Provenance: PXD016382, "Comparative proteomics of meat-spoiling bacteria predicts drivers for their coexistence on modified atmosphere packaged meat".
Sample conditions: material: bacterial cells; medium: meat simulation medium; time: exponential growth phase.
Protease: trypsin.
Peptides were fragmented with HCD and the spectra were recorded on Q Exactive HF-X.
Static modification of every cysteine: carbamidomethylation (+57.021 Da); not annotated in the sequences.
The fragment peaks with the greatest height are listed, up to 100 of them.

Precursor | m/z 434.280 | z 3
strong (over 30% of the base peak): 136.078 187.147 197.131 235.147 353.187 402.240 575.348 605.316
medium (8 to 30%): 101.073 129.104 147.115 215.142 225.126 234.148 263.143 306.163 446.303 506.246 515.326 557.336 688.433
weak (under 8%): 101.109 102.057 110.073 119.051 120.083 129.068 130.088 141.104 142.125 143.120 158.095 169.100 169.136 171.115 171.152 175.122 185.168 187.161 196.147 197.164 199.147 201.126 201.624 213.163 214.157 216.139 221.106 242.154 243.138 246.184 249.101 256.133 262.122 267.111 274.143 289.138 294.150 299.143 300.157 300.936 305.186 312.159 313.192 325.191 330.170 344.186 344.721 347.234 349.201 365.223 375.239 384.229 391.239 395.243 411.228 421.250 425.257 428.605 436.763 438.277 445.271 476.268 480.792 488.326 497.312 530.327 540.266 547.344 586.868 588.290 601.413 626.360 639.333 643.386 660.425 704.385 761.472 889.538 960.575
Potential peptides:
1) KIVAQTLRPFK (confidence 90%)
Calculated monoisotopic mass: 1299.8027 Da; Bond coverage: 9 of 10; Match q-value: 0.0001; Stretches of unproven order: P9-F10
Peak assignments: 101.073 = imm Q; 101.109 = a1; 120.083 = imm F; 129.104 = y1-H2O; 130.088 = y1-NH3; 147.115 = y1; 391.239 = y3; 428.605 = p-NH3+++; 436.763 = y7-NH3++; 445.271 = y7++; 480.792 = y8++; 530.327 = y9++; 547.344 = y4; 586.868 = y10++; 660.425 = y5; 761.472 = y6; 889.538 = y7; 960.575 = y8